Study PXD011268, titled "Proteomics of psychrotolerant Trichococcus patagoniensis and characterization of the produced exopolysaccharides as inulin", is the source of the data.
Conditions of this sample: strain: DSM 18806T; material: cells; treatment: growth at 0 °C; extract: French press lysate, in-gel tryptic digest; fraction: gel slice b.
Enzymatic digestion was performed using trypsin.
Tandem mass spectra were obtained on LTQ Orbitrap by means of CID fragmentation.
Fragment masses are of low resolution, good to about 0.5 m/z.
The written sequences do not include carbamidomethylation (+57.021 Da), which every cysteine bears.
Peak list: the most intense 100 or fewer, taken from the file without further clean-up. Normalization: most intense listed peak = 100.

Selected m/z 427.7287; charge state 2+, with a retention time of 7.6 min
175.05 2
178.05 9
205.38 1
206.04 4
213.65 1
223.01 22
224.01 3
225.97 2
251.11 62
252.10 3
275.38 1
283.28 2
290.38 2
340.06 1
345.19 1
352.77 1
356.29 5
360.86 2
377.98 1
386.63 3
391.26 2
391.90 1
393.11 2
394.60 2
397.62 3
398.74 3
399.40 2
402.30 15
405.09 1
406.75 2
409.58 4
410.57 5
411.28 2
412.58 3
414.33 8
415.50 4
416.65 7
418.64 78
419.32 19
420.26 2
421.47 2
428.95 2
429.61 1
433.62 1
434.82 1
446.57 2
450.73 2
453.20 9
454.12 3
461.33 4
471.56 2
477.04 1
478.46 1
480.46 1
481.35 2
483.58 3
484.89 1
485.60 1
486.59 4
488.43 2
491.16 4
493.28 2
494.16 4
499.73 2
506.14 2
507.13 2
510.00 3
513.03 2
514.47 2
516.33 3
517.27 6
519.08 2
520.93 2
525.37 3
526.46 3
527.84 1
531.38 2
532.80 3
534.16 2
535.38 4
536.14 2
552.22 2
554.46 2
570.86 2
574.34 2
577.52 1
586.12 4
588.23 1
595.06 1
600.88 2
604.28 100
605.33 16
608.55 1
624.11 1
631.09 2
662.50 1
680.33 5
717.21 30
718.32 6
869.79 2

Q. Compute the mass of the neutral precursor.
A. In daltons, 853.443, from (m/z − 1.00728) × 2.

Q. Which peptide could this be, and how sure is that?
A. HLSDVQR
Estimated confidence: 99%

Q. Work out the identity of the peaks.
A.
| m/z | ion |
|---|---|
| 175.05 | y1 +R |
| 402.30 | y3 +VQ |
| 517.27 | y4 +D |
| 604.28 | y5 +S |
| 717.21 | y6 +L |
| 251.11 | b2 +HL |
| 453.20 | b4 +SD |
| 680.33 | b6 +VQ |
| 223.01 | a2 |
| 418.64 | prec-H2O++ |
| 454.12 | b4 isotope |
| 605.33 | y5 isotope |
| 718.32 | y6 isotope |

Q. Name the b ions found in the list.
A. b2, b4 and b6.